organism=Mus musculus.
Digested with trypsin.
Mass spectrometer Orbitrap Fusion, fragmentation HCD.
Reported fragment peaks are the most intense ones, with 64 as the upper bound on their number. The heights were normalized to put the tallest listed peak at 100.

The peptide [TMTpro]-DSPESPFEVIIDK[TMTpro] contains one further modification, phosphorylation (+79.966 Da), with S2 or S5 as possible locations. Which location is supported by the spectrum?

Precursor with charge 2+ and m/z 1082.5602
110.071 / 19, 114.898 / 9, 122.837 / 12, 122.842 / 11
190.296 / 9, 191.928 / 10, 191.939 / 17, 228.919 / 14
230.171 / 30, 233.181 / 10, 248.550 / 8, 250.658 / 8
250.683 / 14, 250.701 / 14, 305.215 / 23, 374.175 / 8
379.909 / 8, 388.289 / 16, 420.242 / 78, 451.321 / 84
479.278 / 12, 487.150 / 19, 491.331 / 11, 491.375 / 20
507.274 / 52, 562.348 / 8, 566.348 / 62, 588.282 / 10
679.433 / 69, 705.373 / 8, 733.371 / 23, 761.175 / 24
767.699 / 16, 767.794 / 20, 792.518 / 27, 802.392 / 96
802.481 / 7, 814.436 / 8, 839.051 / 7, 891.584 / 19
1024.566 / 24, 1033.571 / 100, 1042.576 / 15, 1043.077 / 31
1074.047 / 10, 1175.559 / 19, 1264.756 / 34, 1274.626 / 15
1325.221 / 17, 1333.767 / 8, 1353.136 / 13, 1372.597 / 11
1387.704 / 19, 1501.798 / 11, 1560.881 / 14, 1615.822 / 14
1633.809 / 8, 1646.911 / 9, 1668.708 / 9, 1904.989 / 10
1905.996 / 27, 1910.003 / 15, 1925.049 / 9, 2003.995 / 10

Localization to S5 is in line with b2 at 507.274 and b4 at 733.371; localization to S2 is not. The location is S5: [TMTpro]-DSPES[Phospho]PFEVIIDK[TMTpro].

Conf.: confident
Fragment ions:
y1 451.321
y2 566.348
y3 679.433
y4 792.518
y5 891.584
y8 1264.756
b1 420.242
b2 507.274
b4 733.371
b9 1372.597
y9-98 1333.767
y12-98 1646.911
b5-98 802.392
b8-98 1175.559
b9-98 1274.626
b10-98 1387.704
b12-98 1615.822
a2 479.278
a4 705.373
parent-98^2 1033.571
parent-17^2 1074.047
int PFE 374.175
whole tag 305.215